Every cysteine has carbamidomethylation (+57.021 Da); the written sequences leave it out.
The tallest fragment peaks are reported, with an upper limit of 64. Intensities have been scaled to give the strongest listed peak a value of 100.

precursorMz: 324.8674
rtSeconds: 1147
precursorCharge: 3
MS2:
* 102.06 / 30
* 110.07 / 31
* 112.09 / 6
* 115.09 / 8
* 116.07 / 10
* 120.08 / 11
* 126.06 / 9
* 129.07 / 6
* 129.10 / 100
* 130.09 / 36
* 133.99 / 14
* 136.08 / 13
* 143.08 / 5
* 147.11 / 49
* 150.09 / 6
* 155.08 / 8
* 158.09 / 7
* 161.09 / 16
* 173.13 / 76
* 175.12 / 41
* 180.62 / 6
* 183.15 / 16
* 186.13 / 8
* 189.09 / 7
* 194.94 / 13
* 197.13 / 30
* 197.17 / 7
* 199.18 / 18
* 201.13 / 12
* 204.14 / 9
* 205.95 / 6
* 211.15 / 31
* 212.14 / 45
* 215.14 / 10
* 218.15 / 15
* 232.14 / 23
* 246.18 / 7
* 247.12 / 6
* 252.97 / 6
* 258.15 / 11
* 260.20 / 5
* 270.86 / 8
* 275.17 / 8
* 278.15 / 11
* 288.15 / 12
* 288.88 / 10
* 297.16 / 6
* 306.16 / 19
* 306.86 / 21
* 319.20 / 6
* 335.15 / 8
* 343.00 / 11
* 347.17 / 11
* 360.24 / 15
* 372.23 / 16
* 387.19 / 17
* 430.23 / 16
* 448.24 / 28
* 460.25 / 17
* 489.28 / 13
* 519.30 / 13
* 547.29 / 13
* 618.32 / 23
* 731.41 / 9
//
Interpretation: KLLEEGKR
Confidence: 0.90
Modifications: none
Backbone bonds with an ion: 5 of 7
Precursor neutral mass: 971.580 Da
Residues the ladder does not order: K1-L2, G6-K7
Fragment ions:
102.06 → E immonium
112.09 → R-NH3 immonium
158.09 → y1-NH3
175.12 → y1
180.62 → y3^2
319.20 → parent-NH3^3
360.24 → y3
489.28 → y4
618.32 → y5
731.41 → y6

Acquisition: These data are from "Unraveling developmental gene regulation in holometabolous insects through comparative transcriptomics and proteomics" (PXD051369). The sample originates from Bombyx mori. Sample conditions: material: whole animal; time: egg, freshly laid (white); stage: egg. Proteins were subjected to digestion with trypsin. The measurements used Orbitrap Exploris 480 as the mass spectrometer and HCD for fragmentation.